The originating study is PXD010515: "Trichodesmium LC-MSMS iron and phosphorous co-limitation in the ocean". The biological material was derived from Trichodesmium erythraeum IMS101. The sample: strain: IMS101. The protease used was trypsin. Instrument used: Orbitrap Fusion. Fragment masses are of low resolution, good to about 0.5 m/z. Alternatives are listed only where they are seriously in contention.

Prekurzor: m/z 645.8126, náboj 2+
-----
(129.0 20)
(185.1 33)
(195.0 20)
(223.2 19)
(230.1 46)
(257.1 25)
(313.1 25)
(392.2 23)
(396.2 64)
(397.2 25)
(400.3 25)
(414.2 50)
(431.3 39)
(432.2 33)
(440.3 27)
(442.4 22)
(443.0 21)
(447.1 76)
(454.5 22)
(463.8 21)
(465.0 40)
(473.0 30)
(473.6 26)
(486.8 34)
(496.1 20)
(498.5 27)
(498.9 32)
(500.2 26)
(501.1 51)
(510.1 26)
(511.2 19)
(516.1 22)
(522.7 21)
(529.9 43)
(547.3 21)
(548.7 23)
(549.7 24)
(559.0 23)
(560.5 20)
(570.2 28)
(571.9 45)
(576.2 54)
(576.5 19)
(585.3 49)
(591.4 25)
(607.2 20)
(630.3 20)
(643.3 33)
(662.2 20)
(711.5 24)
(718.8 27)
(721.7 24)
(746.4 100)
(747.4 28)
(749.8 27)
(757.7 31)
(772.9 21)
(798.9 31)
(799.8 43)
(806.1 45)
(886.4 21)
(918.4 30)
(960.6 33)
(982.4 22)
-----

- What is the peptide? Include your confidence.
  DNTTIVAEGNEK
Probability: 99%

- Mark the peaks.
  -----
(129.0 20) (n/a)
(185.1 33) (n/a)
(195.0 20) (n/a)
(223.2 19) (n/a)
(230.1 46) (b2)
(257.1 25) (n/a)
(313.1 25) (b3-H2O)
(392.2 23) (n/a)
(396.2 64) (n/a)
(397.2 25) (n/a)
(400.3 25) (n/a)
(414.2 50) (b4-H2O)
(431.3 39) (n/a)
(432.2 33) (n/a)
(440.3 27) (n/a)
(442.4 22) (n/a)
(443.0 21) (n/a)
(447.1 76) (y4)
(454.5 22) (n/a)
(463.8 21) (n/a)
(465.0 40) (n/a)
(473.0 30) (n/a)
(473.6 26) (n/a)
(486.8 34) (n/a)
(496.1 20) (n/a)
(498.5 27) (n/a)
(498.9 32) (n/a)
(500.2 26) (n/a)
(501.1 51) (n/a)
(510.1 26) (n/a)
(511.2 19) (n/a)
(516.1 22) (n/a)
(522.7 21) (n/a)
(529.9 43) (n/a)
(547.3 21) (n/a)
(548.7 23) (n/a)
(549.7 24) (n/a)
(559.0 23) (n/a)
(560.5 20) (n/a)
(570.2 28) (n/a)
(571.9 45) (n/a)
(576.2 54) (y5)
(576.5 19) (n/a)
(585.3 49) (n/a)
(591.4 25) (n/a)
(607.2 20) (n/a)
(630.3 20) (y6-NH3)
(643.3 33) (n/a)
(662.2 20) (n/a)
(711.5 24) (n/a)
(718.8 27) (n/a)
(721.7 24) (n/a)
(746.4 100) (y7)
(747.4 28) (y7 iso1)
(749.8 27) (n/a)
(757.7 31) (n/a)
(772.9 21) (n/a)
(798.9 31) (n/a)
(799.8 43) (n/a)
(806.1 45) (n/a)
(886.4 21) (n/a)
(918.4 30) (n/a)
(960.6 33) (y9)
(982.4 22) (n/a)
-----

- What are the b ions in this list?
  b2.

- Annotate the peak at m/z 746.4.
  m/z 746.4, ion y7, the last 7 residues (VAEGNEK), charge 1+.

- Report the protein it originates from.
  Chaperonin GroEL 2 (groEL2, Q10WQ4), residues 327 to 338.

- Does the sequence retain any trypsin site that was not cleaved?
  Zero missed sites.